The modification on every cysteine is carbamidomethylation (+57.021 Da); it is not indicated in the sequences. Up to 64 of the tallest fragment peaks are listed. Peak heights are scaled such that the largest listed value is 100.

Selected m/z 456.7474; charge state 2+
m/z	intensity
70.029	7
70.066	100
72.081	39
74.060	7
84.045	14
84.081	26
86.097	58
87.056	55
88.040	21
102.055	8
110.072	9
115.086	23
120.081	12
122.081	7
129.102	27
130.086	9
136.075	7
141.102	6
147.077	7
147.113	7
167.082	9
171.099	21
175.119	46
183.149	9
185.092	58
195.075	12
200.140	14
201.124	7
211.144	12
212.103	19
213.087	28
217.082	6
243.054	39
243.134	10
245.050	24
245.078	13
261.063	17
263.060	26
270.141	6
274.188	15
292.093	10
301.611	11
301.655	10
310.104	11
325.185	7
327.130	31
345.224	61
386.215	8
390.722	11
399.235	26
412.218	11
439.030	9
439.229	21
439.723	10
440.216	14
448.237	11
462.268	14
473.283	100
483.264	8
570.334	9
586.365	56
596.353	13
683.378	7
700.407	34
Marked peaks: 70.066 = Imm-P | 473.283 = y4 | 345.224 = y3 | 86.097 = Imm-L/I | 185.092 = a2 | 586.365 = y5 | 87.056 = Imm-N | 175.119 = y1 | 72.081 = Imm-V | 700.407 = y6 | 327.130 = b3 | 213.087 = b2 | 399.235 = y7++ | 88.040 = a1 | 212.103 = int PN | 274.188 = y2 | 84.045 = Imm-Q-NH3 | 440.216 = b4 | 195.075 = b2-H2O | 412.218 = a4 | 310.104 = b3-NH3 | 390.722 = y7-NH3++ | 448.237 = p-NH3++ | 683.378 = y6-NH3 | 325.185 = int PNI
ID: DPNIQAVR - very strong, 99%
Mods: none; Intensity explained: 63%; Cleavages seen: 7 of 7; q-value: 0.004; Source protein: Keratin, type II cytoskeletal 8 (Krt8, P11679); Residues: 87-94; Order not shown by the fragments: none

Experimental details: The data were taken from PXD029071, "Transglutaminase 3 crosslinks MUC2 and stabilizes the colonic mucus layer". The material is from Mus musculus. Experimental condition: strain: C57BL/6N; material: colonic mucus, MUC2 gel band; genotype: wild type. The proteins underwent trypsin digestion. Instrument: Q Exactive HF; fragmentation: HCD.